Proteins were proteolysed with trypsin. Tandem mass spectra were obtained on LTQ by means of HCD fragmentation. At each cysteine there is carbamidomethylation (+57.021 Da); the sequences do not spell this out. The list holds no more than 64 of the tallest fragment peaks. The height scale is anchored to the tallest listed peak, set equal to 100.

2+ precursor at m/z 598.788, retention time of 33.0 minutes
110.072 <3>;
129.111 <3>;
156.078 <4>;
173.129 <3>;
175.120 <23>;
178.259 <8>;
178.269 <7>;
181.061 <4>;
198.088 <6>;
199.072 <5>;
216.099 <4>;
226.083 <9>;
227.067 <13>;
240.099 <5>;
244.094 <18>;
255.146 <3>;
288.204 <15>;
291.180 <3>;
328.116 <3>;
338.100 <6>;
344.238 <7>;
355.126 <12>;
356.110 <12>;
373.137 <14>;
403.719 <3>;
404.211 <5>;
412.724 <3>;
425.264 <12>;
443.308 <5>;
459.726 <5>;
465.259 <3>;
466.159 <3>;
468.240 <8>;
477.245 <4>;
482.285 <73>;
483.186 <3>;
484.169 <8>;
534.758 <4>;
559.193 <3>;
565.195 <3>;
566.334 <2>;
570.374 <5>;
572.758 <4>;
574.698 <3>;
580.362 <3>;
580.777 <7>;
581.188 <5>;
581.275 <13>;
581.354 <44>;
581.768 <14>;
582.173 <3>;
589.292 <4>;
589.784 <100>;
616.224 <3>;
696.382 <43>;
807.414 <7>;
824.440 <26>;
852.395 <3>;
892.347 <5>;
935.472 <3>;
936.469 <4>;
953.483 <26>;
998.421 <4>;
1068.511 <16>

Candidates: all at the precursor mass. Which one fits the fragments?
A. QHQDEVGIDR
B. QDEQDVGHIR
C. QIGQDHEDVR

QDEQDVGHIR, choice B.

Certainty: 99%
What each peak is:
175.12: y1
288.20: y2
425.26: y3
482.29: y4
581.35: y5
291.18: y5 2+
696.38: y6
824.44: y7
412.72: y7 2+
953.48: y8
477.25: y8 2+
1068.51: y9
534.76: y9 2+
244.09: b2
373.14: b3
616.22: b5
465.26: y4-NH3
807.41: y7-NH3
403.72: y7-H2O 2+
404.21: y7-NH3 2+
935.47: y8-H2O
468.24: y8-H2O 2+
226.08: b2-H2O
227.07: b2-NH3
355.13: b3-H2O
356.11: b3-NH3
483.19: b4-H2O
484.17: b4-NH3
892.35: b8-NH3
216.10: a2
589.78: parent-H2O 2+
110.07: Imm-H
936.47: y8-H2O 13C